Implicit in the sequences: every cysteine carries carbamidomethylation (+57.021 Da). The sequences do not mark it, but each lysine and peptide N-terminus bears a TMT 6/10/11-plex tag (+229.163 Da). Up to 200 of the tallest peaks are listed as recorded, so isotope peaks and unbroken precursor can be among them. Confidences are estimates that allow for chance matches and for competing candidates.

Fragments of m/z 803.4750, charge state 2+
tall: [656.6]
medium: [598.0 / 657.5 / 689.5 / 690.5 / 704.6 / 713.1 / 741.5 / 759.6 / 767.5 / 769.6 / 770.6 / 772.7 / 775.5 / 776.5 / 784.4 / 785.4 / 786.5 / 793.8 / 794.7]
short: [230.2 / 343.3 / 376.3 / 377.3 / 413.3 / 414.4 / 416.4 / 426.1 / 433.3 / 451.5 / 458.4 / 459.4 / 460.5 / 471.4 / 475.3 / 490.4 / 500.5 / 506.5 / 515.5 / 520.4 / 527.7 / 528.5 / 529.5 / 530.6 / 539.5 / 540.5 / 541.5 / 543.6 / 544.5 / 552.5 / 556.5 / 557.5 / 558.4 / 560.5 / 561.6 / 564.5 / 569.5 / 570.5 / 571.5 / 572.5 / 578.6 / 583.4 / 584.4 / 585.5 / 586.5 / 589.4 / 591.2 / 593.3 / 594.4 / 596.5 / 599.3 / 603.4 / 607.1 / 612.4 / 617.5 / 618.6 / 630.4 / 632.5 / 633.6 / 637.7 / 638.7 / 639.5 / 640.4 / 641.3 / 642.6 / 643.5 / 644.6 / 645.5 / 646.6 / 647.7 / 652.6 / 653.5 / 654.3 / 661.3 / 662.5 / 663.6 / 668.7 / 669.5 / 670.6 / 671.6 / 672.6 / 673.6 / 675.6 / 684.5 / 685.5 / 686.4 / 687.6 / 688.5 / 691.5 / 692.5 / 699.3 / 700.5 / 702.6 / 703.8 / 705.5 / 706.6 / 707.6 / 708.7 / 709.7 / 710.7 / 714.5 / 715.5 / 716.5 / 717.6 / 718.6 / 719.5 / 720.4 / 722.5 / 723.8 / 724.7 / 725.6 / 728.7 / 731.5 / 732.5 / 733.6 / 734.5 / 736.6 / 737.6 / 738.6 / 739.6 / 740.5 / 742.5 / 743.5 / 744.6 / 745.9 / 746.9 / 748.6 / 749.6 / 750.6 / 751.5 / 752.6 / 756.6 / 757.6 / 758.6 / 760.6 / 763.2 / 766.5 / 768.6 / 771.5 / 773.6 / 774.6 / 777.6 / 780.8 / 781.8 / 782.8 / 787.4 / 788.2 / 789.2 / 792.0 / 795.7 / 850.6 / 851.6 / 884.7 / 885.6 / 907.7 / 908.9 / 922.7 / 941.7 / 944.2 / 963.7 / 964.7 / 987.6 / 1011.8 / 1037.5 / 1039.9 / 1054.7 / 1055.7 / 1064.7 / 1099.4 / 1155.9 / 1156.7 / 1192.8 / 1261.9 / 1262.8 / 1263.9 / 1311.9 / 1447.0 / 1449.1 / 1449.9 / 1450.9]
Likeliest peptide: LATQIGAGLTGVLY
Reliability: very likely, 90%
Other candidates: none
Chemical formula: C71[13C]4H125N16[15N]O21; Theoretical neutral mass: 1604.9340 Da; Cleavages seen: 7 of 13; From protein: UvrABC system protein A (uvrA, Q31PZ0); Protein's organism: Synechococcus elongatus; Termini: one end was not made by the enzyme
What each peak is: 785.4 = a6; 775.5 = y8-H2O; 756.6 = b5; 1054.7 = b9; 643.5 = b4; 884.7 = b7; 1311.9 = b12; 757.6 = b5 isotope; 343.3 = b1; 1055.7 = b9 isotope; 414.4 = b2; 644.6 = b4 isotope; 885.6 = b7 isotope

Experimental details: The analysed material came from Synechococcus elongatus PCC 7942 = FACHB-805. The sample: strain: PCC 7942; time: dusk; extract: insoluble pellet fraction. The proteins had been digested by trypsin. How were the spectra acquired? On Orbitrap Fusion Lumos, using CID. Low-resolution MS/MS; allow 0.5 m/z on fragment masses.